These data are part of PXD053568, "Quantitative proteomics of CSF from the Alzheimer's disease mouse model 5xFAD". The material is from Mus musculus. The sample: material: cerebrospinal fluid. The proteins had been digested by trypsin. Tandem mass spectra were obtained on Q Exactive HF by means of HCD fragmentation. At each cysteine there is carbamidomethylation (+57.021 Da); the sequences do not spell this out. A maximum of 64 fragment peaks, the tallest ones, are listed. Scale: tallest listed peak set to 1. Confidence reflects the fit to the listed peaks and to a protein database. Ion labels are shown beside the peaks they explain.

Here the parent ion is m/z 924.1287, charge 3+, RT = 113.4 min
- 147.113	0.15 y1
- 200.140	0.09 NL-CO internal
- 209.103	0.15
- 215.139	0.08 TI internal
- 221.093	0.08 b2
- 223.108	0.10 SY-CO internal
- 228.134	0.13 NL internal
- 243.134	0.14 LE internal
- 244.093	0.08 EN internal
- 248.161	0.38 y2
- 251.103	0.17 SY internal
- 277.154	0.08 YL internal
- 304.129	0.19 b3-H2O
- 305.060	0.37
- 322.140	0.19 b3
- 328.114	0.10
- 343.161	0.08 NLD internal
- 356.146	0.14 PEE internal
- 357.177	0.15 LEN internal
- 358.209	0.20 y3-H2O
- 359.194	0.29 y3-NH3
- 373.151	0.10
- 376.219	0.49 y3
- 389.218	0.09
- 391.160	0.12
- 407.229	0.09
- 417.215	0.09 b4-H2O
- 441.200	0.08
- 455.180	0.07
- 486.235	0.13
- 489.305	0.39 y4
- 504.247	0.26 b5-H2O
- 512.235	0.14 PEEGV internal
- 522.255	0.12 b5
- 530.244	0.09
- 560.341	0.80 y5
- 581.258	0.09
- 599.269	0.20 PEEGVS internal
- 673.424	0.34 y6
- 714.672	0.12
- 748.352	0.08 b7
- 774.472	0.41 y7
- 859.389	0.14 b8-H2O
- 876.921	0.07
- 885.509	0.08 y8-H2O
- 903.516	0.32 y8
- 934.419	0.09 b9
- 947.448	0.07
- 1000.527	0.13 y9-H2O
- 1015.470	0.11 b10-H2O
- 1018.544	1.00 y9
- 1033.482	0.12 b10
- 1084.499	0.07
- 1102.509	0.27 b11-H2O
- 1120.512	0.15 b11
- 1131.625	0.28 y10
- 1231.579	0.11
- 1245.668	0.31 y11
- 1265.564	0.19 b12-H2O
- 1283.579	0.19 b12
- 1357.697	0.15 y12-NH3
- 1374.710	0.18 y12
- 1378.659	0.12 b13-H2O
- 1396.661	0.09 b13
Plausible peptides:
  YGTISPEEGVSYLENLDETIALQTK: 98%
Formula: C122H192N28O45; Monoisotopic mass: 2769.3596 Da; Explained intensity: 84%; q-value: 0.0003; Neutral mass: 2769.364 Da; Stretches of unproven order: Y1-G2, I4-S5, P6-E7, E8-G9